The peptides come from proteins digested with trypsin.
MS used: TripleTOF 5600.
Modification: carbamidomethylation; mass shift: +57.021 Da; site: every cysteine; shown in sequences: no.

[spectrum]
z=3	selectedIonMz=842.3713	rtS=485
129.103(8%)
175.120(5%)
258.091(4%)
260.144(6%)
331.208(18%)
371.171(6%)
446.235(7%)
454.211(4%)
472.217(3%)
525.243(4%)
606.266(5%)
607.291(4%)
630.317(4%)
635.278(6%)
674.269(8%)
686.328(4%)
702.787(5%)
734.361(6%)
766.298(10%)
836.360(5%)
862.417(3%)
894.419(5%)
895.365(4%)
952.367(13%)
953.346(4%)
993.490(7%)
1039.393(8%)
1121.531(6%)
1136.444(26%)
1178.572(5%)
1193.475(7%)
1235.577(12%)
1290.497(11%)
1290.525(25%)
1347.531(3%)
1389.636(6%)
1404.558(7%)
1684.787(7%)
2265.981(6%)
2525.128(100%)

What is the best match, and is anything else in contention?
MKPCLTYVQGGPGPSGECCN[+0.9840]GVR
Reliability: 0.99

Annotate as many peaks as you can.
- y10, 1136.444
- y12, 1290.525
- y3, 331.208
- y8, 952.367
- b11, 1235.577
- y6, 766.298
- y13++, 674.269
- y9, 1039.393
- y14, 1404.558
- y11, 1193.475
- b8, 993.490
- y4, 446.235
- y21, 2265.981
- b9, 1121.531
- b2, 260.144
- y1, 175.120
- b7, 894.419
- precursor-H2O+++, 836.360
- y14++, 702.787
- b10, 1178.572
- y5, 606.266
- internal PC, 258.091
- b5, 630.317
- b13-H2O++, 686.328
- y13, 1347.531

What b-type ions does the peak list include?
b2, b5, b7, b8, b9, b10 and b11.

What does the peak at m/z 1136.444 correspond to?
The peak at m/z 1136.444 is assigned to y10, which represents the last 10 residues (PSGECCNGVR), charge 1+.

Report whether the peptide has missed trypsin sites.
None.